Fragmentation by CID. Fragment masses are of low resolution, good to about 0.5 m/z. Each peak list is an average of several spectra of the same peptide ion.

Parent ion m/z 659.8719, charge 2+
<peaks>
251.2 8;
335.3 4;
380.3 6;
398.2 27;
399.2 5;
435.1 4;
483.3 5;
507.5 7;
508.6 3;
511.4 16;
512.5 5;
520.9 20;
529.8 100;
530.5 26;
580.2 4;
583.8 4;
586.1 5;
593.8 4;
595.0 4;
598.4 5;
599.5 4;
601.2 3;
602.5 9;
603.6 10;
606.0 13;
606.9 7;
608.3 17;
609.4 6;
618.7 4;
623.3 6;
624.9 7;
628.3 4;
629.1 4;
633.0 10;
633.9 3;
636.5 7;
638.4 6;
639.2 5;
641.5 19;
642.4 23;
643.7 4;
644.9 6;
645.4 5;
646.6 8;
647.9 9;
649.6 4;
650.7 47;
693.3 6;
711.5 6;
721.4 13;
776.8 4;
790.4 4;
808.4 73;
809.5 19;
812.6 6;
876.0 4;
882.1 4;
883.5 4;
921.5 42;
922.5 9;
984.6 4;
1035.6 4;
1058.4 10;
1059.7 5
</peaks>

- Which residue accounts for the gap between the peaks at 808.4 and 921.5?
  The spacing comes out at 113.1. That corresponds to leucine or isoleucine (L/I), residue mass 113.1.

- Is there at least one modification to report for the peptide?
  No reportable modification.

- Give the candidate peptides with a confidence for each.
  IFHLSLTATSTK - 0.99

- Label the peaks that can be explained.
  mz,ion
335.3,y3+
380.3,b3-H2O+
398.2,b3+
399.2,b3+ 13C
483.3,a4+
511.4,b4+
512.5,b4+ 13C
520.9,y10-H2O++
529.8,y10++
598.4,b5+
603.6,y11++
608.3,y6+
609.4,y6+ 13C
650.7,parent-H2O++
693.3,b6-H2O+
711.5,b6+
721.4,y7+
790.4,y8-H2O+
808.4,y8+
809.5,y8+ 13C
883.5,b8+
921.5,y9+
922.5,y9+ 13C
984.6,b9+

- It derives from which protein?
  rRNA biogenesis protein rrp5 (rrp5, O74835), residues 281 to 292.

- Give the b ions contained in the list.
  b3, b4, b5, b6, b8 and b9.

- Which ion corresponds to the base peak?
  The peak at m/z 529.8 is assigned to y10++, which represents the last 10 residues (HLSLTATSTK), charge 2+.